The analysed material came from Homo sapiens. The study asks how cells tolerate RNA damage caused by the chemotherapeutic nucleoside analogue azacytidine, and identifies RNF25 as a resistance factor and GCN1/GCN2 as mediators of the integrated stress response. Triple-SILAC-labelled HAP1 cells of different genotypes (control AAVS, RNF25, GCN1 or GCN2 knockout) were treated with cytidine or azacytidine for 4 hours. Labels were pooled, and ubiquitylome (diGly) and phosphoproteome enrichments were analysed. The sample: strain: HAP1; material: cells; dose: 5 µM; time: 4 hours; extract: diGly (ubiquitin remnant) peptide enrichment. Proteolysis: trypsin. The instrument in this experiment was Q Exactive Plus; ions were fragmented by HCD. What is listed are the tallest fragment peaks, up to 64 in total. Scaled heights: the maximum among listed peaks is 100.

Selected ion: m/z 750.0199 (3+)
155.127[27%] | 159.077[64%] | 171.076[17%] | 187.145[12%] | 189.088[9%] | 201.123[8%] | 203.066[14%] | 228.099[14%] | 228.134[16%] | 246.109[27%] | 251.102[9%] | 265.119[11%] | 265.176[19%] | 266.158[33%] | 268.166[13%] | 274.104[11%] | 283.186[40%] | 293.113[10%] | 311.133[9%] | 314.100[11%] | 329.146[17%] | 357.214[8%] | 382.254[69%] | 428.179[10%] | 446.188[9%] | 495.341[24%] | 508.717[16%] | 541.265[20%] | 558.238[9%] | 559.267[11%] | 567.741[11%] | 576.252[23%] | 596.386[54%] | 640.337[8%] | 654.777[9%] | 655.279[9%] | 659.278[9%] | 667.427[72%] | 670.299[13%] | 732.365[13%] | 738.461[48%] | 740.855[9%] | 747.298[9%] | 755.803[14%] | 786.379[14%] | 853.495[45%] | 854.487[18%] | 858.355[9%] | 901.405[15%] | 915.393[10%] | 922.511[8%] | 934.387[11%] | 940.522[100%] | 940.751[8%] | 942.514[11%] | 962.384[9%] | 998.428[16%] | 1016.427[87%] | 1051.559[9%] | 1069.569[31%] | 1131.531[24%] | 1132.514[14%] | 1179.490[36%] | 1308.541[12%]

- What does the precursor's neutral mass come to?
  Applying (m/z − 1.00728) × 3 yields 2247.038 Da.

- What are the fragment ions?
  155.127 y1
159.077 b2
171.076 int(ST-H2O)
189.088 int(ST)
203.066 int(SD)
228.099 b3-H2O
228.134 int(VQ)
246.109 b3
265.119 int(YE-CO)
265.176 y2-H2O
266.158 y2-NH3
274.104 int(SDA)
283.186 y2
293.113 int(YE)
329.146 b4-H2O
357.214 int(AATI)
382.254 y3
495.341 y4
508.717 b10²⁺
596.386 y5
654.777 b12²⁺
655.279 b12²⁺ M+1
667.427 y6
738.461 y7
747.298 b14-NH3²⁺
755.803 b14²⁺
786.379 b8
853.495 y8
901.405 b9
922.511 y9-H2O
940.522 y9
998.428 b10-H2O
1016.427 b10
1051.559 y10-H2O
1069.569 y10
1179.490 b11
1308.541 b12

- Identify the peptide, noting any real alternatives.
  TGSTSSK(+8)EDDYESDAATIVQK(+8)
Confidence in the match: 99%
Competing matches: none in contention

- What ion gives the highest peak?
  Assignment for m/z 940.522: y9, i.e. the last 9 residues (SDAATIVQK), charge 1+.

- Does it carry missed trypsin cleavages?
  No missed cleavages.

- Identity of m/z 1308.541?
  The identity of the m/z 1308.541 peak is b12: the first 12 residues (TGSTSSKEDDYE), charge 1+.

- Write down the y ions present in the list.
  y1, y2, y3, y4, y5, y6, y7, y8, y9 and y10.